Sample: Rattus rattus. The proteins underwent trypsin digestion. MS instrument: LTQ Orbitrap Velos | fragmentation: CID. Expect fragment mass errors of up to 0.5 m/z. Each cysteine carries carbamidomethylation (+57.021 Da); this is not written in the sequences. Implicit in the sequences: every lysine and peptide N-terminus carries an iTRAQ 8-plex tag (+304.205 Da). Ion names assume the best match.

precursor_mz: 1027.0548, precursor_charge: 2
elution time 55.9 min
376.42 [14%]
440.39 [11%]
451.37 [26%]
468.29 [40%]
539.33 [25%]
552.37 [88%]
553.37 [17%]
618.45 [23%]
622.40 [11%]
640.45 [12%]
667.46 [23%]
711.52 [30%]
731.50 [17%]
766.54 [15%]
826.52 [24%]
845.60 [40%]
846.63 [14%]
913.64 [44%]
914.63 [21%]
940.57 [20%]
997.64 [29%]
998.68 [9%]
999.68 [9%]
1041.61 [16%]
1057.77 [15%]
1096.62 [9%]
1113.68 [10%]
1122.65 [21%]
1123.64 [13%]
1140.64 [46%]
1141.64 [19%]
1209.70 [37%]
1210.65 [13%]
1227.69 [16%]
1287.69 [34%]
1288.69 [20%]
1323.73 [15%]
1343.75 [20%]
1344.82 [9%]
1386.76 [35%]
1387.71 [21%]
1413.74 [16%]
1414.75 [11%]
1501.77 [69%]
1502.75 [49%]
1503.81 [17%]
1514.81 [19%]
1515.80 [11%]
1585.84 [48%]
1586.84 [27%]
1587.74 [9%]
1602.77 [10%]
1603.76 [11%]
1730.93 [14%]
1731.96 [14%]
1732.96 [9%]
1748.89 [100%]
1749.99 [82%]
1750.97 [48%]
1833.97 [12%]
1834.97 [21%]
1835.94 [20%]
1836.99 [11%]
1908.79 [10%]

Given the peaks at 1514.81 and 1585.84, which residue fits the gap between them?
Between the peaks lies a gap of 71.03, matching alanine (A), for which the residue mass is 71.04.

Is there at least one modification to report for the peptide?
None.

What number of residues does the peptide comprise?
Number of residues: 13.

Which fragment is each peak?
451.37 -> y1 +K, 552.37 -> y2 +T, 667.46 -> y3 +D, 766.54 -> y4 +V, 913.64 -> y5 +F, 1113.68 -> y7 +TV, 1227.69 -> y8 +N, 1413.74 -> y10 +GE, 1514.81 -> y11 +T, 1585.84 -> y12 +A, 468.29 -> b1 +Y, 539.33 -> b2 +A, 640.45 -> b3 +T, 826.52 -> b5 +GE, 940.57 -> b6 +N, 1041.61 -> b7 +T, 1140.64 -> b8 +V, 1287.69 -> b9 +F, 1386.76 -> b10 +V, 1501.77 -> b11 +D, 1602.77 -> b12 +T, 1096.62 -> y7-NH3, 622.40 -> b3-H2O, 1122.65 -> b8-H2O, 440.39 -> a1, 553.37 -> y2+i, 914.63 -> y5+i, 1141.64 -> b8+i, 1288.69 -> b9+i, 1387.71 -> b10+i, 1414.75 -> y10+i, 1502.75 -> b11+i, 1515.80 -> y11+i, 1586.84 -> y12+i, 1603.76 -> b12+i

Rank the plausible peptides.
YATGENTVFVDTK
P(correct): 0.99

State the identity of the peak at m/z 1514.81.
You are looking at y11 at m/z 1514.81, which corresponds to the last 11 residues (TGENTVFVDTK), charge 1+.

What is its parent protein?
Oxysterol-binding protein (Osbpl9, A0A8I6ANM6, Rattus norvegicus), residues 656 to 668.

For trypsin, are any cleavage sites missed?
No missed cleavages.

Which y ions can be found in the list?
y1, y2, y3, y4, y5, y7, y8, y10, y11 and y12.